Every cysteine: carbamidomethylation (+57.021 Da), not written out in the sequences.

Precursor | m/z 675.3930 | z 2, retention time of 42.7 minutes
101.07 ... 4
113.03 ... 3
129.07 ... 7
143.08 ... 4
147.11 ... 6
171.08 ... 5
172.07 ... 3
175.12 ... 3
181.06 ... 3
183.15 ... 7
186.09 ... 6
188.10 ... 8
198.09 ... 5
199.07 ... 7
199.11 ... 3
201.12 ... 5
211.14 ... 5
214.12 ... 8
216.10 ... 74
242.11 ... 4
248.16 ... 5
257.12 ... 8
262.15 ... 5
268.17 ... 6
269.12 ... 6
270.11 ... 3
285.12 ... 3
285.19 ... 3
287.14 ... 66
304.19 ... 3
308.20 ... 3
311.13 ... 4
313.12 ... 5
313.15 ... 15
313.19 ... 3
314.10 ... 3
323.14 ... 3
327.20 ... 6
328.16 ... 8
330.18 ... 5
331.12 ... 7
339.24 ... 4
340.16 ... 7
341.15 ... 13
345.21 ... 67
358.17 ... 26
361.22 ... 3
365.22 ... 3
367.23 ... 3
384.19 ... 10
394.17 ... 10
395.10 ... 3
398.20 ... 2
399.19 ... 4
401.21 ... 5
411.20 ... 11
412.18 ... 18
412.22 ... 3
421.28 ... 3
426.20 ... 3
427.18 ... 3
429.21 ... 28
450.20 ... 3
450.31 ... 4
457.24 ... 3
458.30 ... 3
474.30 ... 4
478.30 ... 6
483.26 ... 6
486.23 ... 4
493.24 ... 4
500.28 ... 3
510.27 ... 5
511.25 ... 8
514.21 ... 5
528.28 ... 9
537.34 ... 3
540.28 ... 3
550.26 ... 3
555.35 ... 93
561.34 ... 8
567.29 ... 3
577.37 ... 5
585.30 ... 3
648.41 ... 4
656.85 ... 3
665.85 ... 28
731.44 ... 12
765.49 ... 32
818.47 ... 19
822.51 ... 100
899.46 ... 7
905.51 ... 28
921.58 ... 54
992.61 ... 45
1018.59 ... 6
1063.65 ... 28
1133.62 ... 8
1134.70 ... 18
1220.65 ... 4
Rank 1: TNAAAVGPIPLPTK
How sure: confident, 99%
Modifications: none | Chemical formula: C61H104N16O18 | Calculated mass: 1348.7715 Da | Precursor error: -0.0 ppm | Bonds covered: 11 of 13 | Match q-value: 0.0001 | Measured neutral mass: 1348.771 Da
Ions assigned:
143.08 → int. AA
147.11 → y1+
183.15 → int. PI-CO
186.09 → int. NA
188.10 → a2+
198.09 → b2-H2O+
199.07 → b2-NH3+
199.11 → int. PT
211.14 → int. PI
214.12 → int. AAA
216.10 → b2+
248.16 → y2+
257.12 → int. NAA
268.17 → int. GPI
269.12 → b3-H2O+
270.11 → b3-NH3+
287.14 → b3+
308.20 → int. PIP
313.19 → int. AAAV
327.20 → y3-H2O+
328.16 → int. NAAA
330.18 → a4+
340.16 → b4-H2O+
341.15 → b4-NH3+
345.21 → y3+
358.17 → b4+
365.22 → int. GPIP
367.23 → int. VGPI
401.21 → a5+
411.20 → b5-H2O+
412.18 → b5-NH3+
421.28 → int. PIPL
429.21 → b5+
458.30 → y4+
500.28 → a6+
510.27 → b6-H2O+
511.25 → b6-NH3+
528.28 → b6+
537.34 → y5-H2O+
555.35 → y5+
567.29 → b7-H2O+
585.30 → b7+
765.49 → y7+
822.51 → y8+
921.58 → y9+
992.61 → y10+
1063.65 → y11+
Probably mixed in: QSDLSSGLSLVSR, charge 2, m/z 674.86; its peaks: y1+ 175.12, y2+ 262.15, b3+ 331.12, y3+ 361.22, y4+ 474.30, y5+ 561.34, y7+ 731.44, y8+ 818.47, y9+ 905.51, y10+ 1018.59, y11+ 1133.62, y12+ 1220.65

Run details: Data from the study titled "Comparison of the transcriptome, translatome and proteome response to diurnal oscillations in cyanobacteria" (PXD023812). The sample material stems from Synechocystis sp. PCC 6803 substr. GT-I. Sample details: strain: PCC 6803 substrain GT-I; material: cells; medium: BG-11; setting: turbidostat photobioreactor, artificial day-night light regime, 7% CO2. Enzyme used for proteolysis: trypsin. Instrument used: Q Exactive HF. Fragmentation used: HCD.